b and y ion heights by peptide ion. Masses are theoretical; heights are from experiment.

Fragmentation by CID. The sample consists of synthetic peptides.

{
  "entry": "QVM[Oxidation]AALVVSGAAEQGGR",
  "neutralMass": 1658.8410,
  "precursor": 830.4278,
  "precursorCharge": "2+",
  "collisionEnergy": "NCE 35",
  "peaks": {"745.36": [100, "y8"], "931.46": [97, "y10"], "1030.53": [58, "y11"], "729.40": [48, "b7"], "915.50": [44, "b9"], "617.30": [39, "y6"], "546.26": [33, "y5"], "1143.61": [31, "y12"], "688.34": [26, "y7"], "630.33": [23, "b6"], "1043.56": [23, "b11"], "417.22": [19, "y4"], "1114.59": [18, "b12"], "517.24": [16, "b5"], "1243.64": [13, "b13"], "766.40": [10, "y16++"], "1285.69": [10, "y14"], "1371.69": [9, "b14"], "1214.65": [9, "y13"], "289.16": [8, "y3"], "716.86": [6, "y15++"], "972.52": [6, "b10"], "1432.72": [6, "y15"], "375.17": [4, "b3"], "643.35": [4, "y14++"], "446.21": [3, "b4"], "1485.74": [3, "b16"], "1428.72": [3, "b15"], "416.70": [2, "y9++"], "572.31": [2, "y12++"], "515.77": [1, "y11++"], "466.23": [1, "y10++"], "373.18": [1, "y8++"], "1531.79": [1, "y16"], "232.14": [1, "y2"]}
}

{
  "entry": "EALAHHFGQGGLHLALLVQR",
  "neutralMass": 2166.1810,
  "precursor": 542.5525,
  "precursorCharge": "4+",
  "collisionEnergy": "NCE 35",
  "peaks": {"628.41": [100, "y5"], "699.45": [100, "y6"], "656.37": [71, "y18+++"], "595.00": [69, "y16+++"], "515.33": [68, "y4"], "513.93": [58, "b15+++"], "402.25": [54, "y3"], "618.68": [47, "y17+++"], "503.63": [37, "y14+++"], "681.40": [32, "y13++"], "522.27": [26, "b5"], "588.86": [25, "y11++"], "589.32": [25, "b17+++"], "812.54": [20, "y7"], "652.89": [18, "y12++"], "406.77": [18, "y7++"], "406.87": [18, "b12+++"], "678.33": [18, "b13++"], "490.25": [17, "b14+++"], "754.94": [17, "y14++"], "475.30": [17, "y8++"], "549.31": [15, "y15+++"], "452.56": [13, "b13+++"], "496.24": [12, "b9++"], "622.34": [11, "b18+++"], "403.70": [10, "b7++"], "303.18": [10, "y2"], "659.33": [10, "b6"], "432.21": [9, "b8++"], "665.03": [8, "b19+++"], "551.63": [8, "b16+++"], "531.84": [8, "y9++"], "823.47": [7, "y15++"], "435.60": [6, "y12+++"], "560.35": [6, "y10++"], "314.71": [6, "y5++"], "609.80": [5, "b12++"], "770.39": [5, "b15++"], "734.88": [4, "b14++"], "201.09": [4, "b2"], "175.12": [4, "y1"], "553.26": [4, "b11++"], "258.17": [4, "y4++"], "454.61": [4, "y13+++"], "369.18": [3, "b11+++"], "330.17": [3, "b6++"], "826.94": [3, "b16++"], "373.90": [3, "y10+++"], "385.21": [2, "b4"], "883.48": [2, "b17++"], "331.16": [2, "b9+++"], "269.47": [2, "b7+++"], "314.17": [2, "b3"], "350.17": [2, "b10+++"], "350.23": [2, "y6++"], "261.64": [2, "b5++"], "317.20": [1, "y8+++"], "288.48": [1, "b8+++"], "863.42": [1, "b8"], "806.39": [1, "b7"], "927.52": [1, "y17++"], "949.59": [1, "y8"], "1119.70": [1, "y10"], "1361.80": [1, "y13"]}
}

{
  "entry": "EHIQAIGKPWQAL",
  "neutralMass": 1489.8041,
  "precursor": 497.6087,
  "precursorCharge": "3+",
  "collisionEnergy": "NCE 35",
  "peaks": {"680.36": [100, "b12++"], "644.84": [53, "b11++"], "681.39": [21, "y12++"], "203.14": [7, "y2"], "346.69": [6, "b6++"], "579.29": [5, "b5"], "692.37": [5, "b6"], "799.45": [5, "y7"], "580.81": [4, "b10++"], "439.25": [2, "b8++"], "614.33": [2, "y5"], "400.23": [1, "y7++"], "749.39": [1, "b7"], "456.77": [1, "y8++"], "375.20": [1, "b7++"], "508.25": [1, "b4"], "380.19": [1, "b3"], "331.20": [1, "y3"], "290.15": [1, "b5++"], "267.11": [1, "b2"], "742.42": [1, "y6"], "371.72": [1, "y6++"], "556.32": [1, "y10++"], "877.49": [1, "b8"], "912.53": [1, "y8"], "487.77": [1, "b9++"], "983.57": [1, "y9"], "132.10": [1, "y1"], "974.54": [1, "b9"]}
}

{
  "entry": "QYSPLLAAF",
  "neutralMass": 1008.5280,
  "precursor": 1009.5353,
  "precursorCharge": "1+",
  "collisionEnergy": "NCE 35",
  "peaks": {"844.46": [100, "b8"], "773.42": [69, "b7"], "631.38": [58, "y6"], "702.38": [36, "b6"], "718.41": [25, "y7"], "589.30": [8, "b5"], "421.24": [4, "y4"], "379.16": [2, "b3"], "476.21": [1, "b4"], "881.48": [1, "y8"], "534.33": [1, "y5"], "292.13": [1, "b2"], "308.16": [1, "y3"]}
}

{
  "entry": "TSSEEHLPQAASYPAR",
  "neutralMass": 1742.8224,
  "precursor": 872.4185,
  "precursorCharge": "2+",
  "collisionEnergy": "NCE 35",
  "peaks": {"960.49": [100, "y9"], "784.35": [49, "b7"], "1073.57": [15, "y10"], "671.26": [9, "b6"], "863.44": [9, "y8"], "785.36": [8, "b15++"], "1210.63": [6, "y11"], "593.30": [5, "y5"], "664.34": [5, "y6"], "778.38": [4, "y14++"], "1151.53": [4, "b11"], "735.38": [4, "y7"], "1080.50": [3, "b10"], "1401.63": [3, "b13"], "343.21": [3, "y3"], "605.82": [2, "y11++"], "506.27": [2, "y4"], "670.34": [1, "y12++"], "1009.46": [1, "b9"], "1238.56": [1, "b12"], "1339.68": [1, "y12"], "821.89": [1, "y15++"], "1569.72": [1, "b15"], "534.20": [1, "b5"], "480.75": [1, "y9++"], "537.29": [1, "y10++"], "881.40": [1, "b8"], "576.27": [1, "b11++"], "701.32": [1, "b13++"], "1468.72": [1, "y13"], "1555.75": [1, "y14"], "1498.68": [1, "b14"], "432.22": [1, "y8++"], "441.20": [1, "b8++"], "405.16": [1, "b4"], "276.12": [1, "b3"], "505.23": [1, "b9++"], "1642.78": [1, "y15"]}
}

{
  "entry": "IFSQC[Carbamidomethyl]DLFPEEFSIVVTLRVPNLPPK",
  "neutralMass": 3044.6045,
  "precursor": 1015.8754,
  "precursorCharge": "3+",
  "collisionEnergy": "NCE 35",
  "peaks": {"1091.62": [100, "y19++"], "1285.69": [67, "y22++"], "1205.67": [37, "y21++"], "1148.16": [36, "y20++"], "1393.23": [27, "y24++"], "1134.70": [22, "y10"], "864.39": [15, "b7"], "751.31": [13, "b6"], "1332.84": [13, "y12"], "1233.77": [11, "y11"], "1349.72": [11, "y23++"], "969.56": [11, "y17++"], "341.22": [10, "y3"], "920.57": [9, "y8"], "1401.73": [7, "b24++"], "1018.08": [7, "y18++"], "764.47": [7, "y7"], "665.40": [6, "y6"], "1296.66": [5, "b22++"], "840.51": [5, "y15++"], "460.79": [5, "y8++"], "454.30": [5, "y4"], "1239.64": [5, "b21++"], "1033.65": [4, "y9"], "1445.92": [4, "y13"], "636.28": [4, "b5"], "1141.58": [4, "b19++"], "1366.60": [3, "b11"], "1353.20": [3, "b23++"], "1450.26": [3, "b25++"], "1532.95": [3, "y14"], "476.25": [3, "b4"], "1812.85": [3, "b15"], "568.35": [2, "y5"], "348.19": [2, "b3"], "517.33": [2, "y9++"], "723.46": [2, "y13++"], "1466.77": [2, "y25++"], "1108.51": [2, "b9"], "1713.78": [1, "b14"], "1513.67": [1, "b12"], "382.74": [1, "y7++"]}
}

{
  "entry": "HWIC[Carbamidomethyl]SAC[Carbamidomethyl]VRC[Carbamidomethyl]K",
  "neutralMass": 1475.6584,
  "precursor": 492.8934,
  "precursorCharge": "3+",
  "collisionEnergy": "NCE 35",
  "peaks": {"670.31": [100, "y10++"], "577.27": [75, "y9++"], "324.15": [25, "b2"], "722.34": [13, "y5"], "520.73": [13, "y8++"], "378.17": [10, "b6++"], "562.31": [8, "y4"], "585.77": [8, "b9++"], "684.29": [8, "b5"], "463.24": [8, "y3"], "755.33": [8, "b6"], "299.13": [6, "b4++"], "307.14": [6, "y2"], "597.26": [5, "b4"], "458.18": [5, "b7++"], "361.68": [5, "y5++"], "437.23": [5, "b3"], "147.11": [5, "y1"], "397.19": [5, "y6++"], "793.38": [3, "y6"], "880.41": [3, "y7"], "665.78": [3, "b10++"], "154.08": [3, "y2++"], "342.65": [2, "b5++"], "1040.44": [2, "y8"], "219.12": [2, "b3++"], "232.13": [1, "y3++"], "507.72": [1, "b8++"], "281.66": [1, "y4++"], "915.36": [1, "b7"]}
}

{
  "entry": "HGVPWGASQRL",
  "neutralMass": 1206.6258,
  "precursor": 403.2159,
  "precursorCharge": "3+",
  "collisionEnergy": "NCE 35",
  "peaks": {"289.15": [100, "b5++"], "353.18": [95, "b7++"], "503.29": [93, "y4"], "634.31": [67, "b6"], "577.29": [54, "b5"], "287.67": [51, "y5++"], "288.20": [51, "y2"], "316.18": [45, "y6++"], "391.21": [37, "b4"], "416.26": [31, "y3"], "317.66": [30, "b6++"], "631.35": [29, "y6"], "538.77": [28, "b10++"], "252.15": [23, "y4++"], "574.33": [18, "y5"], "396.69": [13, "b8++"], "705.35": [13, "b7"], "294.16": [12, "b3"], "457.75": [5, "y8++"], "460.72": [4, "b9++"], "132.10": [3, "y1"], "195.09": [2, "b2"], "507.28": [2, "y9++"], "535.79": [1, "y10++"], "196.11": [1, "b4++"], "208.63": [1, "y3++"], "409.22": [1, "y7++"], "817.43": [1, "y7"], "792.38": [1, "b8"], "914.48": [1, "y8"]}
}

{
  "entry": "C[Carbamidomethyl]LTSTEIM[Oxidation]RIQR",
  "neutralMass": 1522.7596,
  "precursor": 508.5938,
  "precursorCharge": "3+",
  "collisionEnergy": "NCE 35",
  "peaks": {"625.83": [100, "y10++"], "481.27": [20, "y7++"], "575.31": [18, "y9++"], "274.12": [8, "b2"], "531.79": [6, "y8++"], "416.26": [5, "y3"], "416.74": [5, "y6++"], "682.37": [5, "y11++"], "375.17": [3, "b3"], "675.33": [1, "b11++"], "175.12": [1, "y1"], "719.40": [1, "y5"], "462.20": [1, "b4"], "360.20": [1, "y5++"], "563.25": [1, "b5"], "286.68": [1, "y4++"], "572.36": [1, "y4"], "611.30": [1, "b10++"], "554.76": [1, "b9++"], "692.29": [1, "b6"], "303.18": [1, "y2"], "805.38": [1, "b7"], "832.48": [1, "y6"], "152.09": [1, "y2++"], "1221.60": [1, "b10"], "952.41": [1, "b8"], "1062.57": [1, "y8"]}
}

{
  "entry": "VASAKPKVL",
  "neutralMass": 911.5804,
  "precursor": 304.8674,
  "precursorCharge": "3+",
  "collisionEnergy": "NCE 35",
  "peaks": {"407.26": [100, "y8++"], "371.74": [77, "y7++"], "171.11": [10, "b2"], "456.32": [8, "y4"], "229.14": [5, "b5++"], "228.66": [4, "y4++"], "391.25": [3, "b8++"], "457.28": [2, "b5"], "341.72": [2, "b7++"], "132.10": [2, "y1"], "231.17": [2, "y2"], "328.23": [1, "y6++"], "258.14": [1, "b3"], "329.18": [1, "b4"], "584.41": [1, "y5"], "359.27": [1, "y3"], "682.42": [1, "b7"], "655.45": [1, "y6"], "277.67": [1, "b6++"], "742.48": [1, "y7"], "180.14": [1, "y3++"]}
}

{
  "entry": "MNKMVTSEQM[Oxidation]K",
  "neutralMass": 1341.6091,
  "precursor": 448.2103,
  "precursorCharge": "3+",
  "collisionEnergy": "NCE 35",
  "peaks": {"606.29": [100, "y10++"], "638.28": [30, "y5"], "549.27": [22, "y9++"], "370.17": [21, "y6++"], "353.17": [14, "b6++"], "422.21": [13, "y3"], "739.33": [13, "y6"], "319.64": [13, "y5++"], "604.29": [12, "b5"], "551.25": [11, "y4"], "598.76": [9, "b10++"], "419.70": [8, "y7++"], "505.23": [5, "b4"], "705.34": [5, "b6"], "246.09": [4, "b2"], "374.19": [4, "b3"], "461.21": [3, "b8++"], "294.15": [3, "y2"], "396.69": [3, "b7++"], "302.65": [3, "b5++"], "253.12": [3, "b4++"], "147.11": [2, "y1"], "485.22": [2, "y8++"], "525.24": [2, "b9++"], "276.13": [2, "y4++"], "838.40": [1, "y7"], "211.61": [1, "y3++"], "792.37": [1, "b7"], "969.44": [1, "y8"]}
}

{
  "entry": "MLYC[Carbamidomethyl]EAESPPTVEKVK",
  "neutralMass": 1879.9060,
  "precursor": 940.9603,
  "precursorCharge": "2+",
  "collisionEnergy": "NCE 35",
  "peaks": {"897.35": [100, "b7"], "897.54": [100, "y8"], "984.38": [64, "b8"], "984.57": [64, "y9"], "818.90": [31, "y14++"], "1184.65": [26, "y11"], "1113.61": [20, "y10"], "1313.69": [11, "y12"], "737.37": [9, "y13++"], "800.49": [7, "y7"], "503.32": [6, "y4"], "1473.73": [6, "y13"], "768.31": [6, "b6"], "875.44": [5, "y15++"], "697.27": [4, "b5"], "602.39": [3, "y5"], "374.28": [3, "y3"], "1734.81": [3, "b15"], "1378.60": [3, "b12"], "1636.79": [3, "y14"], "1507.64": [3, "b13"], "408.20": [2, "b3"], "867.91": [2, "b15++"], "703.43": [2, "y6"], "568.23": [2, "b4"], "1081.43": [1, "b9"], "1279.53": [1, "b11"], "592.83": [1, "y11++"], "657.35": [1, "y12++"], "1635.74": [1, "b14"], "557.31": [1, "y10++"], "449.27": [1, "y8++"], "1178.49": [1, "b10"], "1749.87": [1, "y15"]}
}